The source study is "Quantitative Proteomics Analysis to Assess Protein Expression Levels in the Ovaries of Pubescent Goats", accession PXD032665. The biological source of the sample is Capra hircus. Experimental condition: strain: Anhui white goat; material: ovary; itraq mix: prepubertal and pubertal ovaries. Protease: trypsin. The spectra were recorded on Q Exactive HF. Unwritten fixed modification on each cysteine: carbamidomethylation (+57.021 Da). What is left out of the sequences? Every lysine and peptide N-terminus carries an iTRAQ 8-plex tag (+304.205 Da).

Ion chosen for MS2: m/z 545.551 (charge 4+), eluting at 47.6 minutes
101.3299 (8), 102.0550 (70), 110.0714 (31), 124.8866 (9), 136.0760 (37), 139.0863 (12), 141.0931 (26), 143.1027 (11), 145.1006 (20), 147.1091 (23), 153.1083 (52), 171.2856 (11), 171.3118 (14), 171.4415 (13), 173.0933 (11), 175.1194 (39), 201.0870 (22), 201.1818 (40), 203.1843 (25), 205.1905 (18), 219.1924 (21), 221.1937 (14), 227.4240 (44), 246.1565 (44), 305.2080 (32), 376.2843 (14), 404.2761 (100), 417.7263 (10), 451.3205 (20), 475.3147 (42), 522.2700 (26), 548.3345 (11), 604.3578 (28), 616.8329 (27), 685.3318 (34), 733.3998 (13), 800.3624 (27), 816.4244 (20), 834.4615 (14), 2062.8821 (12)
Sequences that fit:
* VAEETIKDYFEAR (99%)
Modifications: only the fixed ones
Molecular formula: C84[13C]14H155N23[15N]2O30
Matched intensity: 55%
Bonds covered: 11 of 12
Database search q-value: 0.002
Protein: M-phase phosphoprotein 8 (MPHOSPH8, A0A452FCR7)
Residues: 725-737
Order not fixed by the main ion series: F10-E11
Annotated peaks:
175.1194 y1
246.1565 y2
522.2700 y4
685.3318 y5
800.3624 y6
616.8329 y7 2+
404.2761 b1
475.3147 b2
604.3578 b3
733.3998 b4
834.4615 b5
816.4244 b5-H2O
376.2843 a1
173.0933 int. AE-CO
201.0870 int. AE
548.3345 int. KD
102.0550 E immonium
136.0760 Y immonium